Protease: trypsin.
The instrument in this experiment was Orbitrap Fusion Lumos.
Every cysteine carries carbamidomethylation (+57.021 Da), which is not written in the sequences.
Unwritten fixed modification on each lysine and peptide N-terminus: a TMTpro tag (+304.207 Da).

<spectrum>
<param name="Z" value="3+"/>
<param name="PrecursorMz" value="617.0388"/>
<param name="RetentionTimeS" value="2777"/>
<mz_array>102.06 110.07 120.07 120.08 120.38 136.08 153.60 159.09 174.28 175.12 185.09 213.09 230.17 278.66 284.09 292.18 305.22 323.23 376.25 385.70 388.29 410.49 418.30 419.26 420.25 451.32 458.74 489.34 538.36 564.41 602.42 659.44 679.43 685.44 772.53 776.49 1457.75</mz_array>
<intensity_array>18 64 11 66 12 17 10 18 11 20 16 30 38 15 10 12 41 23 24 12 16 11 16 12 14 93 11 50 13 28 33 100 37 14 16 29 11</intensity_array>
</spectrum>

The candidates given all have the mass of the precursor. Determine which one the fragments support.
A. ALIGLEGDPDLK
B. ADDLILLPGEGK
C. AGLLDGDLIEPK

A, i.e. ALIGLEGDPDLK. The counts of b and y ions that match are 9 for A, 2 for B and 3 for C.

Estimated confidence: confident, 99%
Peak labels: 102.06: immonium E | 185.09: internal-DP-CO | 213.09: internal-DP | 305.22: cleaved tag | 376.25: b1 | 451.32: y1 | 489.34: b2 | 564.41: y2 | 602.42: b3 | 659.44: b4 | 679.43: y3 | 772.53: b5 | 776.49: y4